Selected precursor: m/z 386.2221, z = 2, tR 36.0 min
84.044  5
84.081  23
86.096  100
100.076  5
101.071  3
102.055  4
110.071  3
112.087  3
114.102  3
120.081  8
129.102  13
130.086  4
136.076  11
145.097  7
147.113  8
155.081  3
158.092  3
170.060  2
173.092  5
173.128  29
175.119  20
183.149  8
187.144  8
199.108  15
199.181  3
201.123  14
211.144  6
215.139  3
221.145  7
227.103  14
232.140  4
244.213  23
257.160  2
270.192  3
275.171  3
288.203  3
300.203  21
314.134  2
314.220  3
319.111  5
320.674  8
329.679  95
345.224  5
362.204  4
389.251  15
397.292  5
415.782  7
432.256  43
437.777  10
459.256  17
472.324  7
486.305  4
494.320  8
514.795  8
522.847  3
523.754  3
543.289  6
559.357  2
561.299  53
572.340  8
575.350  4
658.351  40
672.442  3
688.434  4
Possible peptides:
- LPESLGR, probability 0.99
Modified residues: none | Theoretical neutral mass: 770.4287 Da | Explained intensity: 62% | Bonds covered: 6 of 6 | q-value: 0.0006 | Source protein: Leucine-rich repeat and death domain-containing protein 1 (EHI_024640, C4M0K6) | Protein's organism: Entamoeba histolytica | Precursor neutral mass: 770.430 Da | Residues the ladder does not order: none
Peak identities: 86.10 (Imm-L/I) | 329.68 (y6(2+)) | 561.30 (y5) | 432.26 (y4) | 658.35 (y6) | 173.13 (internal SL-28) | 175.12 (y1) | 199.11 (internal PE-28) | 227.10 (internal PE) | 201.12 (internal SL) | 183.15 (a2) | 320.67 (y6-18(2+)) | 543.29 (y5-18) | 211.14 (b2) | 84.04 (Imm-E-18) | 345.22 (y3) | 232.14 (y2) | 102.06 (Imm-E) | 158.09 (y1-17) | 112.09 (Imm-R-17) | 314.13 (internal PES)

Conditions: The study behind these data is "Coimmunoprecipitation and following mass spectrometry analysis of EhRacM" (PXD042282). Taxon: Entamoeba histolytica HM-1:IMSS. Sample conditions: strain: HM-1:IMSS; material: trophozoites; genotype: empty vector (pEhEx-HA mock); treatment: DSP crosslinking; medium: BIS medium; extract: anti-HA co-immunoprecipitation eluate. Proteins were cut into peptides with trypsin. These spectra were measured on Orbitrap Fusion Lumos.